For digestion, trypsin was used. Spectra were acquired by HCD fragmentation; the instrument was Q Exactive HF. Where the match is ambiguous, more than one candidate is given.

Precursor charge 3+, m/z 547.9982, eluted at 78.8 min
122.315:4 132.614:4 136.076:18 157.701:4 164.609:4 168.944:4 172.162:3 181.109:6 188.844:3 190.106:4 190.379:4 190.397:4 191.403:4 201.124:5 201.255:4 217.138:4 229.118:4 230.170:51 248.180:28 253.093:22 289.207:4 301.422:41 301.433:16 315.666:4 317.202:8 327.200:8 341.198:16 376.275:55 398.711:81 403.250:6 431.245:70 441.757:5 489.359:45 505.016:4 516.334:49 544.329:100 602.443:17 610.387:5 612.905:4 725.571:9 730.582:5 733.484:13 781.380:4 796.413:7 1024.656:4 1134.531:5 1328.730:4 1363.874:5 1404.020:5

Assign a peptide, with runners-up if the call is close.
(tmt)-SNLHDIMLLK(tmt)
Reliability: secure, 99%

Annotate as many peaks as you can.
201.124 is int(DI-CO), 229.118 is int(DI), 230.170 is intact tag, 253.093 is int(HD), 289.207 is a(1), 317.202 is b(1), 341.198 is b(4) 2+, 376.275 is y(1), 398.711 is b(5) 2+, 403.250 is a(2), 431.245 is b(2), 489.359 is y(2), 516.334 is a(3), 544.329 is b(3), 602.443 is y(3), 733.484 is y(4), 796.413 is b(5)

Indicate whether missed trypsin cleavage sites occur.
No site was missed.